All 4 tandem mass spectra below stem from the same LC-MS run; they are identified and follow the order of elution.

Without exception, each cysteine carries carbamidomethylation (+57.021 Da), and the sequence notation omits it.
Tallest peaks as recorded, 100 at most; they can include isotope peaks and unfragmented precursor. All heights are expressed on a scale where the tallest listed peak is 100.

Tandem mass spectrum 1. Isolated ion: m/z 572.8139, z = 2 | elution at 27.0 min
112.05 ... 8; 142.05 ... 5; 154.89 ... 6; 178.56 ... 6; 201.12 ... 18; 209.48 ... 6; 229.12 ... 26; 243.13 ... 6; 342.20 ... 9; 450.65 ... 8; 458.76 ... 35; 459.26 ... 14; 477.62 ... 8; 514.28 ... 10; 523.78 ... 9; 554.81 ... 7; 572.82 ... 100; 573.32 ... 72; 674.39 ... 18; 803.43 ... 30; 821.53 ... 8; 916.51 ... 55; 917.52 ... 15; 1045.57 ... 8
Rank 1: VEIQVSDNLK - 90%
Modified residues: none
Theoretical neutral mass: 1143.6136 Da
Error: -0.3 ppm
Explained intensity: 80%
Peak assignments:
- y7, 803.43
- y8, 916.51
- y8^2, 458.76
- b2, 229.12
- b3, 342.20
- y9-18^2, 514.28
- a2, 201.12
- precursor^2, 572.82
- internal EI, 243.13
- y8^2+i, 459.26
- precursor^2+i, 573.32
- y8+i, 917.52

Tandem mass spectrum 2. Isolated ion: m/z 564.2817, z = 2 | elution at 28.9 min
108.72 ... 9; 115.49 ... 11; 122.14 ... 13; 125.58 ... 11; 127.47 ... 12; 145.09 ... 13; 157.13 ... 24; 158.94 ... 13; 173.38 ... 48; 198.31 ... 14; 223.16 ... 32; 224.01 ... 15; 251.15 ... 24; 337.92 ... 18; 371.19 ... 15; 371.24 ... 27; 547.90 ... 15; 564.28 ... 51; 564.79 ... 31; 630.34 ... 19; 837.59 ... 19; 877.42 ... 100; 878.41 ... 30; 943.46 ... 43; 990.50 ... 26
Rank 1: HLWMHFTR - 90%
Modified residues: none
Theoretical neutral mass: 1126.5495 Da
Error: -0.5 ppm
Explained intensity: 42%
Peak assignments:
- y6, 877.42
- y7, 990.50
- b2, 251.15
- a2, 223.16
- precursor^2, 564.28
- precursor^2+i, 564.79

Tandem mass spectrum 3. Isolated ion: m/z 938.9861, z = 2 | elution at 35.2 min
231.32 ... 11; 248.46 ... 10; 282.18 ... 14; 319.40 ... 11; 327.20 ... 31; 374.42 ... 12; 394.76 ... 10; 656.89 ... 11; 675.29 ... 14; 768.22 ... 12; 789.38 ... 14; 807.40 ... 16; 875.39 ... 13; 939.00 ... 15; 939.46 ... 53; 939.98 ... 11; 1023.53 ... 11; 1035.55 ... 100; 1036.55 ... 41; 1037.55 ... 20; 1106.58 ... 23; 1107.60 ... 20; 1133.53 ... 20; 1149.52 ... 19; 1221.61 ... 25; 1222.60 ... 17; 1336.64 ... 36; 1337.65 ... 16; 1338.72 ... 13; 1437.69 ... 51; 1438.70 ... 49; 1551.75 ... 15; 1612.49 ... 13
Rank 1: IVNLTDDAPTSVYEIAR - 90%
Modified residues: none
Theoretical neutral mass: 1875.9578 Da
Error: -0.1 ppm
Explained intensity: 48%
Peak assignments:
- y9, 1035.55
- y10, 1106.58
- y11, 1221.61
- y12, 1336.64
- y13, 1437.69
- b3, 327.20
- y9+i, 1036.55
- y13+i, 1438.70

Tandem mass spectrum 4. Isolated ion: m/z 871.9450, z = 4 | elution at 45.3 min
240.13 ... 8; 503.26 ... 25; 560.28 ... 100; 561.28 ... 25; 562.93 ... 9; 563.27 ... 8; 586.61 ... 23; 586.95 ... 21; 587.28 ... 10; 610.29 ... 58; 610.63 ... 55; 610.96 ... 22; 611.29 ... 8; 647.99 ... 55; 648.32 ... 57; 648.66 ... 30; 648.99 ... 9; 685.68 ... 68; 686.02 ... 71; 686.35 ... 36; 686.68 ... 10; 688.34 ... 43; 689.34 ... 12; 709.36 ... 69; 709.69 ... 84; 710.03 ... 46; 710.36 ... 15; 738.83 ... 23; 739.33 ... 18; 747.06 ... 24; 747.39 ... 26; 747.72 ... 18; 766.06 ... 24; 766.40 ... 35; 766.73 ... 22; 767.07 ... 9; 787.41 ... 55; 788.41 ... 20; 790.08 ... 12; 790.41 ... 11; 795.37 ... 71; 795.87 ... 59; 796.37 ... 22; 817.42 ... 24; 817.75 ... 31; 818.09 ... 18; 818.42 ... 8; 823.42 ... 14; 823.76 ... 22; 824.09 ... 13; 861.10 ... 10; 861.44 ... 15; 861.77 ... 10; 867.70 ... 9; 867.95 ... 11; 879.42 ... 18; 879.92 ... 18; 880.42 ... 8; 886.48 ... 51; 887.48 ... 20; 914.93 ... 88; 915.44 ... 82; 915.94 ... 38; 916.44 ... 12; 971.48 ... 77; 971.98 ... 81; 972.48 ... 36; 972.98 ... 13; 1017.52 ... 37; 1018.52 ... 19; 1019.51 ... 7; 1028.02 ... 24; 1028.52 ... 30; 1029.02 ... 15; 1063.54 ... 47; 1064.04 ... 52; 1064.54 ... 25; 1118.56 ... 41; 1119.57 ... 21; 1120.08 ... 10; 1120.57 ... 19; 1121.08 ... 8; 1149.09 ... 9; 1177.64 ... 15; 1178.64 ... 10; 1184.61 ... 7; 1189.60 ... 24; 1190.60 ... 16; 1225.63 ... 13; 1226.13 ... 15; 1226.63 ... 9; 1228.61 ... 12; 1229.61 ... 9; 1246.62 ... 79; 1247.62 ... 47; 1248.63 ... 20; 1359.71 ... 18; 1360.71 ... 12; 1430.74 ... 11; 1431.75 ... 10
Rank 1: HAGTIGGSTAHGDGAADLPAALLALGATMVVQGPSGSR - 99%
Modified residues: none
Theoretical neutral mass: 3483.7529 Da
Error: -0.6 ppm
Explained intensity: 92%
Peak assignments:
- y5, 503.26
- y6, 560.28
- y7, 688.34
- y8, 787.41
- y9, 886.48
- y10, 1017.52
- y11, 1118.56
- y12, 1189.60
- y13, 1246.62
- y14, 1359.71
- y15, 1430.74
- b17^2, 738.83
- b18^2, 795.37
- b19^3, 562.93
- b20^2, 879.42
- b20^3, 586.61
- b21^2, 914.93
- b21^3, 610.29
- b22^2, 971.48
- b22^3, 647.99
- b23^2, 1028.02
- b23^3, 685.68
- b24^2, 1063.54
- b24^3, 709.36
- b25^3, 747.06
- b26^3, 766.06
- b28^3, 823.42
- y13-18, 1228.61
- b28-18^2, 1225.63
- internal PAA, 240.13
- y6+i, 561.28
- b19^3+i, 563.27
- b20^3+i, 586.95
- b20^3+2i, 587.28
- b21^3+i, 610.63
- b21^3+2i, 610.96
- b21^3+3i, 611.29
- b22^3+i, 648.32
- b22^3+2i, 648.66
- b22^3+3i, 648.99
- b23^3+i, 686.02
- b23^3+2i, 686.35
- b23^3+3i, 686.68
- y7+i, 689.34
- b24^3+i, 709.69
- b24^3+2i, 710.03
- b24^3+3i, 710.36
- b17^2+i, 739.33
- b25^3+i, 747.39
- b25^3+2i, 747.72
- b26^3+i, 766.40
- b26^3+2i, 766.73
- b26^3+3i, 767.07
- y8+i, 788.41
- b18^2+i, 795.87
- b18^2+2i, 796.37
- b28^3+i, 823.76
- b28^3+2i, 824.09
- b20^2+i, 879.92
- b20^2+2i, 880.42
- y9+i, 887.48
- b21^2+i, 915.44
- b21^2+2i, 915.94
- b21^2+3i, 916.44
- b22^2+i, 971.98
- b22^2+2i, 972.48
- b22^2+3i, 972.98
- y10+i, 1018.52
- y10+2i, 1019.51
- b23^2+i, 1028.52
- b23^2+2i, 1029.02
- b24^2+i, 1064.04
- b24^2+2i, 1064.54
- y11+i, 1119.57
- y11+2i, 1120.57
- y12+i, 1190.60
- b28-18^2+i, 1226.13
- b28-18^2+2i, 1226.63
- y13-18+i, 1229.61
- y13+i, 1247.62
- y13+2i, 1248.63
- y14+i, 1360.71
- y15+i, 1431.75

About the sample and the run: The sample was obtained from Ferrimicrobium acidiphilum DSM 19497. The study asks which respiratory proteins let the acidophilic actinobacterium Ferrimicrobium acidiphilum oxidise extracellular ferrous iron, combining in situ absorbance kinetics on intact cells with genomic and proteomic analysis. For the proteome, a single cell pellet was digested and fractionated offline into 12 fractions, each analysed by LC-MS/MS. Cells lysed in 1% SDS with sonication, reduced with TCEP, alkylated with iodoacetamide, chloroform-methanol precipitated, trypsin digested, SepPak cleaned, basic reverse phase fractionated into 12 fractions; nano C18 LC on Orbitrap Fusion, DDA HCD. Sample details: strain: DSM 19497; material: cells. Proteins were cut into peptides with trypsin. The spectra come from Orbitrap Fusion, and fragmentation was by HCD.